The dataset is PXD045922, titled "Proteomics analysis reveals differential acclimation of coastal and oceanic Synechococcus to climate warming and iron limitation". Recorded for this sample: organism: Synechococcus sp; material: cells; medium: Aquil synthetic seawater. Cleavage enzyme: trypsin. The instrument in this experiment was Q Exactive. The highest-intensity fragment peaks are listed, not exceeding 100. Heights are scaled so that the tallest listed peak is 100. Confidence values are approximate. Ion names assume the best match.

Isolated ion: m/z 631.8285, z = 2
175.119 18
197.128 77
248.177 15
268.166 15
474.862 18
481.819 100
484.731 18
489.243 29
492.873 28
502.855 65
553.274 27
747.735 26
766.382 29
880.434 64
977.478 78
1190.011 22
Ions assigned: 175.119 y1 +R, 553.274 y4 +YTN, 766.382 y7 +GGV, 880.434 y8 +N, 977.478 y9 +P, 489.243 y9^2, 197.128 b2-H2O, 268.166 b3-H2O
Peptide matches: {"LTAPNGGVYTNR": "strong"}
Elemental formula: C54H87N17O18
Precursor error: +0.8 ppm
Explained intensity: 54%
Bonds covered: 5 of 11
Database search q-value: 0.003
Neutral mass: 1261.642 Da
Peptide ends: one end was not made by the enzyme
Residues the ladder does not order: L1-A3, G6-V8, Y9-N11